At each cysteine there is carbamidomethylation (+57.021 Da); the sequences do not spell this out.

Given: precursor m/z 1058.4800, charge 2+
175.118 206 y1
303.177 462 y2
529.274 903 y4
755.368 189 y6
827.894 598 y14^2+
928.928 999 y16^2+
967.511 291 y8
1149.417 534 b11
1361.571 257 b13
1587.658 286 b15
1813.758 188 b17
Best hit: SGDSDEASREDVLPEPEQR - strong
Modifications: none; Monoisotopic mass: 2114.9352 Da; Matched intensity: 100%; Bond coverage: 7 of 18; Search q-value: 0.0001; Protein: ParBC domain-containing protein (padC, Q1D3H3); Protein's organism: Myxococcus xanthus; Precursor neutral mass: 2114.945 Da; Residues whose order the peaks leave open: S1-D3, S4-D5, E6-D11, V12-L13, P14-E15, P16-E17

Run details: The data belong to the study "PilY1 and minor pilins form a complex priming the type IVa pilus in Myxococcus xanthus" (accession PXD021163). The sample is from Myxococcus xanthus DK 1622. Sample conditions: strain: DK1622 derivative. Enzymatic digestion was performed using trypsin. Note that the instrument was Q Exactive.